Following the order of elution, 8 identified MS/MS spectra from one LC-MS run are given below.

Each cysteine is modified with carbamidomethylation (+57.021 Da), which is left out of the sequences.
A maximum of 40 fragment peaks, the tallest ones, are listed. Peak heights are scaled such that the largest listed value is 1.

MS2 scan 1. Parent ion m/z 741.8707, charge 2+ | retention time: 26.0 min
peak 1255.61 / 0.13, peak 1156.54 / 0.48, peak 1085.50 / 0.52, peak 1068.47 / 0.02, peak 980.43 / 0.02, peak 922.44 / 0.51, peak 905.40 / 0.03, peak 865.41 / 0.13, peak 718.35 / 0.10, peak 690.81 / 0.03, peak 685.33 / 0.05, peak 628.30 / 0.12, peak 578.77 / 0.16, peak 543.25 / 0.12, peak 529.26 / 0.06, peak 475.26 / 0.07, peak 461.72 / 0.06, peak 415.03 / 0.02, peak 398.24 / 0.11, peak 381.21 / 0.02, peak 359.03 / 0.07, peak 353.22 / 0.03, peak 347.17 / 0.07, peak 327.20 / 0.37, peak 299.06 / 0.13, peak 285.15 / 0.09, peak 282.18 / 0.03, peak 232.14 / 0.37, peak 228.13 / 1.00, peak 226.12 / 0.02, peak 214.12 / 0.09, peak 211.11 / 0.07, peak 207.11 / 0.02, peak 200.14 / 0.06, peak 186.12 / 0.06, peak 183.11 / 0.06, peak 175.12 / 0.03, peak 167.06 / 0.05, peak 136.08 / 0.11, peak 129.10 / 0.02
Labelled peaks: 136.08 Y immonium; 175.12 y1; 186.12 int(NV-28); 200.14 a2; 211.11 b2-17; 214.12 int(NV); 228.13 b2; 232.14 y2; 285.15 int(NVA); 327.20 b3; 347.17 y3; 381.21 b4-17; 398.24 b4; 461.72 y8^2+; 475.26 y4; 543.25 y9^2+; 578.77 y10^2+; 628.30 y11^2+; 685.33 y12^2+; 718.35 y6; 865.41 y7; 922.44 y8; 1068.47 y9-17; 1085.50 y9; 1156.54 y10; 1255.61 y11
Hits:
#1 LNVAYGFNEKDGR | 99%

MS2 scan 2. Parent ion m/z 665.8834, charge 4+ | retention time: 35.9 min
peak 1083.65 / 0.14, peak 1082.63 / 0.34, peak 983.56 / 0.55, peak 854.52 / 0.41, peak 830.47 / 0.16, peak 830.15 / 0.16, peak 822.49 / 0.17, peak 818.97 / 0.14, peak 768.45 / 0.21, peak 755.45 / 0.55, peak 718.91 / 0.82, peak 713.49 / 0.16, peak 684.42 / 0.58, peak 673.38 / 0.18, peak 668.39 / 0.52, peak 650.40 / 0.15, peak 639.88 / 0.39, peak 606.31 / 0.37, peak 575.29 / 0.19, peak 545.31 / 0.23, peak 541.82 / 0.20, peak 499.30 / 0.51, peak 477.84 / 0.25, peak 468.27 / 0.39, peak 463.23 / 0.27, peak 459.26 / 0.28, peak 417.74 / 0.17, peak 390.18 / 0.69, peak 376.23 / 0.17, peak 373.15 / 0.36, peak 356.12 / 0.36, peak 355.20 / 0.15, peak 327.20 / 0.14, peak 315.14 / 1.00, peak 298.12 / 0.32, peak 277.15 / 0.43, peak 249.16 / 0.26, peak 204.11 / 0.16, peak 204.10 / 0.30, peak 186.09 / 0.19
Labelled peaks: 355.20 int(VTGP); 499.30 y4; 541.82 y10^2+; 639.88 y12^2+; 650.40 int(PPRTVV); 668.39 y13^2+; 684.42 y6; 718.91 y14^2+; 755.45 y7; 768.45 y15^2+; 818.97 y16^2+; 822.49 b8; 830.15 y24^3+; 830.47 b17-18^2+; 854.52 y8; 983.56 y9; 1082.63 y10
Hits:
#1 ATPPRTVVTTTVTGPVVEVAGKPQVR | 99%

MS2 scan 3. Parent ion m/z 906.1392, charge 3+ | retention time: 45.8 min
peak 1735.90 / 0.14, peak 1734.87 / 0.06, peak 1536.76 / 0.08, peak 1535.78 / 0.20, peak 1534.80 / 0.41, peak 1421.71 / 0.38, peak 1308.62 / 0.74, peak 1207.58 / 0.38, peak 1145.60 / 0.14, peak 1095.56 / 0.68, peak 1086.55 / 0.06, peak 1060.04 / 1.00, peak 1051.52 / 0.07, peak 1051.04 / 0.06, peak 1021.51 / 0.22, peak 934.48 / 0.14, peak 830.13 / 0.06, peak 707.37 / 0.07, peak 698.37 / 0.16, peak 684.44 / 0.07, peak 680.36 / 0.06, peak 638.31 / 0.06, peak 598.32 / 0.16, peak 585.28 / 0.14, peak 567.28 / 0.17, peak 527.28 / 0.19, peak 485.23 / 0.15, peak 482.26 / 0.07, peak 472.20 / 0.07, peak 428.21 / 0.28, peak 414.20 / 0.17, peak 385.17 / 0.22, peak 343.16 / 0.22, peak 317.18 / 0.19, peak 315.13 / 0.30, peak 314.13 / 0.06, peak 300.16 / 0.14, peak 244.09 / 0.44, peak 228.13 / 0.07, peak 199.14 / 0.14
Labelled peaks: 228.13 int(QV); 244.09 int(DQ); 300.16 b3; 314.13 int(PSE); 315.13 int(ADQ); 343.16 int(DQV); 385.17 int(APSE); 414.20 int(ADQV); 428.21 b4; 472.20 int(PSEAS); 527.28 b5; 598.32 b6; 934.48 y9; 1021.51 y10; 1051.04 y21-18^2+; 1060.04 y21^2+; 1086.55 y22-18^2+; 1095.56 y22^2+; 1207.58 y12; 1308.62 y13; 1421.71 y14; 1534.80 y15
Hits:
#1 LADQVAPSEASILITGESGSGKEVMAR | 90%

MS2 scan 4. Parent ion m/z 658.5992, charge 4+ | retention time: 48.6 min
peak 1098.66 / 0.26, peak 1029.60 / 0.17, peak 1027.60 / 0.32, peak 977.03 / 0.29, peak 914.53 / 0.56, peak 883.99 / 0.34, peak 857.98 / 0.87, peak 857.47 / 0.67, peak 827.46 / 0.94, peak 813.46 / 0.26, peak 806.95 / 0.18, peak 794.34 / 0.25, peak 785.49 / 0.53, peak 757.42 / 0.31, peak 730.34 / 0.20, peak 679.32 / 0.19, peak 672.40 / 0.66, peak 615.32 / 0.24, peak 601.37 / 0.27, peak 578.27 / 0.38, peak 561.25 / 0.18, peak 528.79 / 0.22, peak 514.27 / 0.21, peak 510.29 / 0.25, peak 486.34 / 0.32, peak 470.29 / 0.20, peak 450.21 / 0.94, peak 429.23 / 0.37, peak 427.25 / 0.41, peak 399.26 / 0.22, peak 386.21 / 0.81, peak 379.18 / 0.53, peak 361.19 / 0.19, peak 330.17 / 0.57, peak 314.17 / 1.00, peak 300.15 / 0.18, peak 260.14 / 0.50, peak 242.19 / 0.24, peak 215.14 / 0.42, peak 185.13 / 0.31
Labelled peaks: 242.19 b2; 300.15 int(IAD); 379.18 y3; 386.21 y4-64; 399.26 int(TLIA); 450.21 y4; 470.29 b4; 514.27 b13^3+; 561.25 y5-17; 578.27 y5; 679.32 y6; 730.34 y7-64; 794.34 y7; 827.46 b14^2+; 883.99 b15^2+; 977.03 b17^2+
Hits:
#1 IKLDNPGWYVRPTLIADTQAGM[Oxidation]R | 90%

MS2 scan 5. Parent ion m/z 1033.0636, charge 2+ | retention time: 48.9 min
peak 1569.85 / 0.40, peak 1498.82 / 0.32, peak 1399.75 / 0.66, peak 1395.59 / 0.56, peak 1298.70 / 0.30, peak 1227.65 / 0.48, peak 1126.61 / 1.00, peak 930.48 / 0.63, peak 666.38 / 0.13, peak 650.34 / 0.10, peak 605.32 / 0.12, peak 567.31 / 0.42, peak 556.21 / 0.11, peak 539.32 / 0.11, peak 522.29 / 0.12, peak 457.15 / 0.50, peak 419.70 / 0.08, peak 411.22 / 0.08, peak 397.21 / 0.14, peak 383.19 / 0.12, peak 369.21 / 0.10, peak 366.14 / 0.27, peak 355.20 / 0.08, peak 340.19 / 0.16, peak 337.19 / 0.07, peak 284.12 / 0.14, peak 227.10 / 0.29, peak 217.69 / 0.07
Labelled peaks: 227.10 int(PE); 284.12 int(GPE); 340.19 int(PEI); 355.20 a4; 369.21 int(ATPV); 383.19 b4; 397.21 int(GPEI); 411.22 int(PEIA); 522.29 int(PVPLD); 539.32 a6; 567.31 b6; 605.32 y6; 666.38 b7; 930.48 y9; 1126.61 y11; 1227.65 y12; 1298.70 y13; 1399.75 y14; 1498.82 y15; 1569.85 y16
Hits:
#1 VGPEIAVTATPVPLDTTNAAK | 90%

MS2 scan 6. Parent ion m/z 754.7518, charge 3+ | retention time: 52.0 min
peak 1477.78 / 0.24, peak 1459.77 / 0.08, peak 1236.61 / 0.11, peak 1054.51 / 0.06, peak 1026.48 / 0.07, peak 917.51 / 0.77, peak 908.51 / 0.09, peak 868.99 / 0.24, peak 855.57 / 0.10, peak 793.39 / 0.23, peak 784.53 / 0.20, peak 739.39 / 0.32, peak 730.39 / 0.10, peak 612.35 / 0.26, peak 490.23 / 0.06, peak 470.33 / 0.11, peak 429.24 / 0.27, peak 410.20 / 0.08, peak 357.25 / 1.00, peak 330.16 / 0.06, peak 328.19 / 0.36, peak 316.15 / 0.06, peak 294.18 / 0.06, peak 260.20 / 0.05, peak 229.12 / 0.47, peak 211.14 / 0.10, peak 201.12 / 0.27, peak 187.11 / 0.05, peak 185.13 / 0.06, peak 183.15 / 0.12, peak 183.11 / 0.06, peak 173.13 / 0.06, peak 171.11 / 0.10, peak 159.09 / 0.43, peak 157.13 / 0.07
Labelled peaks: 159.09 W immonium; 183.15 int(IP-28); 187.11 int(SV); 201.12 a2; 211.14 int(IP); 229.12 b2; 260.20 y2; 316.15 int(DVT); 328.19 b3; 357.25 y3; 410.20 int(PPAGS); 429.24 b4; 470.33 y4; 784.53 y7; 855.57 y8; 868.99 y17^2+; 908.51 y18-18^2+; 917.51 y18^2+
Hits:
#1 LDVTPPAGSPTGQWASVKIPLK | 90%

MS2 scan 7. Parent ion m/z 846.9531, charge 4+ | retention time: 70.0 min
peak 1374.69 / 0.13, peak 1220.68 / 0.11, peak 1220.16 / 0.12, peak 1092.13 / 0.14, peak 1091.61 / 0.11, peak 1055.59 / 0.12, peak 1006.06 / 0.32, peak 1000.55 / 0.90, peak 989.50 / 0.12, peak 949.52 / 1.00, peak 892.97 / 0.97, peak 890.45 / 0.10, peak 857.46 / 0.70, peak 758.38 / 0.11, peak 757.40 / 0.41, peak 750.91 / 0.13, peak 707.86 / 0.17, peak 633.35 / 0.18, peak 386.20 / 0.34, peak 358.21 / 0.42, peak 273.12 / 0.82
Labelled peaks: 273.12 b3; 358.21 a4; 386.20 b4; 633.35 y17^3+; 707.86 y12^2+; 757.40 y6; 857.46 y15^2+; 892.97 y16^2+; 949.52 y17^2+; 1006.06 y18^2+; 1055.59 y19^2+; 1220.16 y22^2+; 1374.69 b13
Hits:
#1 ASNLPFSTKEEAVILASIVEKETGLAEERPR | 90%

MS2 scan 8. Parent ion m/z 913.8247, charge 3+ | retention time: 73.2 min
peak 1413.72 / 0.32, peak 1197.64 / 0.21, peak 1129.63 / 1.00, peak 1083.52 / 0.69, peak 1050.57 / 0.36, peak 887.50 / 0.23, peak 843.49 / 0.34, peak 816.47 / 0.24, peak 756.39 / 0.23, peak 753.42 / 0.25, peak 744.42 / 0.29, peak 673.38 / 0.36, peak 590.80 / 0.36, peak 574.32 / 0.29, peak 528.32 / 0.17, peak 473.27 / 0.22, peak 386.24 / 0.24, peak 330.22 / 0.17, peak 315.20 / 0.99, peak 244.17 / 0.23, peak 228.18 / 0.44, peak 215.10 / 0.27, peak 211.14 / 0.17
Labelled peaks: 211.14 int(LP); 315.20 y3; 386.24 y4; 473.27 y5; 528.32 int(PLFAV); 574.32 y6; 590.80 b11^2+; 673.38 y7; 744.42 y8; 756.39 b14^2+; 843.49 y9; 1083.52 b10; 1129.63 y12
Hits:
#1 DQSPAKLDDLPLFAVSQAVAVTSAPAK | 90%

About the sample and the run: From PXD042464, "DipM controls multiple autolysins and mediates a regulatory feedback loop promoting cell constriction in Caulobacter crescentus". The sample was obtained from Caulobacter vibrioides. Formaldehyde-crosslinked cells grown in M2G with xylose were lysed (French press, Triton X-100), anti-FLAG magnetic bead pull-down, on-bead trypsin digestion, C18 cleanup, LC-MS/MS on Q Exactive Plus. The proteins underwent trypsin digestion. MS2 spectra: HCD, acquired on Q Exactive Plus.